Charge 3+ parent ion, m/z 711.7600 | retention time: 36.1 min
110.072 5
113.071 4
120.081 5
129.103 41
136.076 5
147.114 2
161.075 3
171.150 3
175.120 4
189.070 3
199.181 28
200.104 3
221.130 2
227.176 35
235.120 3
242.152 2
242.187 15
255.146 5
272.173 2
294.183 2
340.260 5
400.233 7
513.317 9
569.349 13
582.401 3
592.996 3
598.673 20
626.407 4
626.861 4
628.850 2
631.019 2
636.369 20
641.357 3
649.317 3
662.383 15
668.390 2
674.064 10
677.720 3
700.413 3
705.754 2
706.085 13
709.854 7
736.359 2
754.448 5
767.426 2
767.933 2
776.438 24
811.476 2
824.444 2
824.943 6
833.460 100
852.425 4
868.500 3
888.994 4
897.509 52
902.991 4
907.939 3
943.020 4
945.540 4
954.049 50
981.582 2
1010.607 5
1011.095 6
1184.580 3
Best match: LLLKNEVADRLNQILGAPR (firm, 99%)
Modified residues: none | Calculated monoisotopic mass: 2132.2430 Da | Precursor error: +7.1 ppm | Matched intensity: 76% | Source protein: Flagellar protein FliL (DVU_0047, Q72G16) | Observed mass: 2132.258 Da
Annotation:
ion	m/z
y1	175.120
a2	199.181
b2	227.176
int(QI)	242.152
int(LK)	242.187
y2-NH3	255.146
y2	272.173
b3	340.260
y4	400.233
y5	513.317
y10 2+	569.349
b5	582.401
y16 3+	598.673
y6	626.407
y11 2+	626.861
y17 3+	636.369
y12 2+	662.383
y18 3+	674.064
parent-H2O 3+	705.754
parent-NH3 3+	706.085
y14-H2O 2+	767.426
y14-H2O 2+ isotope	767.933
y14 2+	776.438
y15-NH3 2+	824.943
y15 2+	833.460
y8	868.500
y16-NH3 2+	888.994
y16 2+	897.509
y17-NH3 2+	945.540
y17 2+	954.049
y9	981.582

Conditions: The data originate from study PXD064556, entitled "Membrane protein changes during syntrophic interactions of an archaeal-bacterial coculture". Species in the dataset: Nitratidesulfovibrio vulgaris str. Hildenborough and Methanococcus maripaludis S2. Sample conditions: material: whole cells; medium: CCMA medium, anaerobic, 37 °C; time: stationary phase. The proteins underwent trypsin digestion. Setup: Orbitrap Exploris 480, HCD.